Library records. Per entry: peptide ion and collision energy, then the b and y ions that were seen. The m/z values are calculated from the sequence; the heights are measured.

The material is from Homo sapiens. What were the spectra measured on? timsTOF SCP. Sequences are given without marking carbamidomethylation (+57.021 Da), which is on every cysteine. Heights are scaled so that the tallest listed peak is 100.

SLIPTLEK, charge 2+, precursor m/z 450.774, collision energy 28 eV
587.340 [100.00] = y5
700.424 [77.93] = y6
389.239 [34.16] = y3
490.287 [28.83] = y4
512.308 [18.15] = b5
276.155 [7.12] = y2

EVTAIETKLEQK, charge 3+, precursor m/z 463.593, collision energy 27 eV
580.830 [100.00] = y10++
988.567 [73.10] = y8
746.441 [65.09] = y6
373.724 [60.84] = y6++
645.393 [55.66] = y5
530.306 [52.83] = y9++
438.245 [52.34] = y7++
517.298 [41.50] = y4
275.171 [41.04] = y2
494.787 [40.58] = y8++
1059.604 [35.84] = y9
404.214 [30.20] = y3
875.483 [29.25] = y7

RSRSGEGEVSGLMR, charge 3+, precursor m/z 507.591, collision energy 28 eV
563.297 [100.00] = y5
337.172 [81.69] = b6++
523.255 [79.25] = b10++
608.307 [77.44] = b12++
662.365 [76.81] = y6
331.686 [70.75] = y6++
365.683 [68.90] = b7++
551.765 [67.68] = b11++
673.828 [65.23] = b13++
430.204 [64.01] = b8++
476.265 [50.59] = y4
306.159 [46.95] = y2
400.242 [46.95] = b3
544.295 [46.34] = b5
1102.524 [39.62] = b11
791.408 [35.38] = y7
848.429 [29.88] = y8
730.359 [19.51] = b7

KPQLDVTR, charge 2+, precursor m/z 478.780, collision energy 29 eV
828.457 [100.00] = y7
582.325 [68.95] = b5
731.405 [68.95] = y6
375.235 [45.53] = y3
276.167 [35.33] = y2
681.393 [33.62] = b6
782.441 [32.35] = b7
603.346 [29.79] = y5
226.155 [28.52] = b2
490.262 [27.25] = y4
354.214 [3.83] = b3

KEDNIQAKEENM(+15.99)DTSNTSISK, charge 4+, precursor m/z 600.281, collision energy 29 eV
650.312 [100.00] = b11++
535.309 [84.96] = y5
347.229 [79.64] = y3
487.215 [79.64] = b4
649.352 [72.56] = y6
723.830 [65.48] = b12++
364.682 [62.84] = b6++
837.431 [61.08] = y8
799.394 [49.56] = b7
600.299 [47.78] = b5
607.272 [40.70] = y11++
736.384 [40.70] = y7
952.458 [27.44] = y9

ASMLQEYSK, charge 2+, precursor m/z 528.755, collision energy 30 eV
290.117 [100.00] = b3
526.251 [83.89] = y4
397.208 [76.27] = y3
654.309 [72.90] = y5
767.393 [71.19] = y6
823.365 [66.94] = b7
898.434 [50.83] = y7
910.398 [34.74] = b8

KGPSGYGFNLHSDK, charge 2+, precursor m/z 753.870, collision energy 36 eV
349.172 [100.00] = y3
262.140 [77.59] = y2
1021.510 [74.12] = b10
713.358 [72.41] = y6
599.315 [64.65] = y5
486.231 [62.94] = y4
590.293 [61.23] = b6
1080.511 [39.65] = y9
860.426 [21.56] = y7

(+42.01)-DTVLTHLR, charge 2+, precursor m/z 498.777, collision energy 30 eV
526.310 [100.00] = y4
639.394 [46.51] = y5
259.092 [36.62] = b2
425.262 [24.41] = y3
288.203 [13.95] = y2
358.161 [12.21] = b3
471.245 [9.59] = b4

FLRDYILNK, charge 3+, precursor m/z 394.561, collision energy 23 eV
487.324 [100.00] = y4
532.288 [51.51] = b4
261.156 [49.07] = y2
261.160 [48.46] = b2
517.803 [42.94] = y8++
695.351 [34.96] = b5
808.435 [28.22] = b6

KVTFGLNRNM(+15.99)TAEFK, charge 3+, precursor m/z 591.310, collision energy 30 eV
722.356 [100.00] = y12++
772.880 [61.38] = y13++
294.181 [53.66] = y2
822.414 [45.48] = y14++
589.311 [40.77] = b10++
739.875 [40.77] = b13++
648.822 [40.33] = y11++
595.309 [37.77] = y5
813.409 [34.77] = b14++
494.261 [30.91] = y4
1012.488 [25.32] = y8
646.392 [23.61] = b6
533.308 [18.46] = b5
476.287 [12.88] = b4
856.387 [9.01] = y7

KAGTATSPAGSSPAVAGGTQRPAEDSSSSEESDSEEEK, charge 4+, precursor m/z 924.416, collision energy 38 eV
1142.470 [100.00] = y21++
584.728 [93.31] = y10++
1168.449 [72.36] = y10
621.273 [71.44] = y5
617.325 [56.20] = b7
530.293 [40.94] = b6
952.374 [10.47] = y8

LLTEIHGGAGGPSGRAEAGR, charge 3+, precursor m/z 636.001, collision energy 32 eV
840.414 [100.00] = y18++
600.297 [58.01] = y14++
571.787 [56.59] = y13++
328.223 [49.54] = b3
479.247 [47.63] = y10++
457.266 [47.17] = b4
668.827 [46.22] = y15++
570.350 [45.75] = b5
543.276 [45.29] = y12++
503.257 [41.50] = y5
1014.508 [35.84] = y11
725.369 [33.50] = y16++
507.757 [32.54] = y11++
432.220 [32.08] = y4
354.208 [31.59] = b6++
821.452 [28.78] = b8
707.409 [26.42] = b6
789.890 [18.87] = y17++
358.694 [15.56] = y7++

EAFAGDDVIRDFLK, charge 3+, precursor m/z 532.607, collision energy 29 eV
589.314 [100.00] = y10++
624.833 [93.26] = y11++
407.265 [43.07] = y3
503.290 [37.60] = y8++
791.477 [37.40] = y6
591.241 [32.57] = b6
560.803 [31.52] = y9++
445.777 [28.56] = y7++
698.367 [23.32] = y12++
522.292 [21.64] = y4
348.155 [21.42] = b3
733.886 [20.80] = y13++
678.393 [20.17] = y5
201.087 [18.27] = b2
419.193 [16.81] = b4
918.420 [15.33] = b9
260.197 [12.18] = y2
890.546 [11.98] = y7
1005.573 [11.77] = y8
805.336 [11.55] = b8
1248.658 [10.50] = y11
1177.621 [9.03] = y10